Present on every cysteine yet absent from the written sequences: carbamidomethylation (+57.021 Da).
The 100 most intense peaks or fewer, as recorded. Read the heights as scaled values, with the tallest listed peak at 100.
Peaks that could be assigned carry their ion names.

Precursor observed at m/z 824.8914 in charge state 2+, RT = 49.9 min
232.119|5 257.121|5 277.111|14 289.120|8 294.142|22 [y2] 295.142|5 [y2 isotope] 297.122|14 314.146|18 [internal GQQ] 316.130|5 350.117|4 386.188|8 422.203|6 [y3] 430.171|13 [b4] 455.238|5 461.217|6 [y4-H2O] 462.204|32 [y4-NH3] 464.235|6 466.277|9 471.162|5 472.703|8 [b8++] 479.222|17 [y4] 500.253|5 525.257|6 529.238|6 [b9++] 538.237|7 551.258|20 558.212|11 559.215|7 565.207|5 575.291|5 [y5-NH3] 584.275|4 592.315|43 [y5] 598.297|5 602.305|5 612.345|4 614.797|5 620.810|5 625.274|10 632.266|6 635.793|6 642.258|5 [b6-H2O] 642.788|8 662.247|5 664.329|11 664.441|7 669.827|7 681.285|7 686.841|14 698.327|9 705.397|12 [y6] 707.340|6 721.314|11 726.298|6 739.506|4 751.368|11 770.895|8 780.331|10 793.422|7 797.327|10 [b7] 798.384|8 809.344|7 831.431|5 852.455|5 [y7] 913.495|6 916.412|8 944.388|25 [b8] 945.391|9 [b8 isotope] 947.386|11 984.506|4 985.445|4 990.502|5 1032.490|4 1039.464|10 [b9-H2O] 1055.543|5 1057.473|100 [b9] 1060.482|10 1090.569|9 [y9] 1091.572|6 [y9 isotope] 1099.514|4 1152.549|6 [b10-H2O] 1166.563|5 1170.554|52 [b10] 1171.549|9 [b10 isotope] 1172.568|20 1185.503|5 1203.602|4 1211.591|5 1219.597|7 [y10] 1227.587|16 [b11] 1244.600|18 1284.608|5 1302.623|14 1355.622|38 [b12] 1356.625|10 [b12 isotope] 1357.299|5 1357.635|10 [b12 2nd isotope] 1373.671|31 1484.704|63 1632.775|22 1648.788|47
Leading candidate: AN[Deamidated]GWETHFIIGQQF, very strong, 98%
Mods: deamidation on N2 | Calculated monoisotopic mass: 1647.7682 Da | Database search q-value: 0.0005

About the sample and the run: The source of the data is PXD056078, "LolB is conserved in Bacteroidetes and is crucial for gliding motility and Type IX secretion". Biological source: Flavobacterium johnsoniae. Proteins were cut into peptides with trypsin. Instrument for these spectra: timsTOF Pro.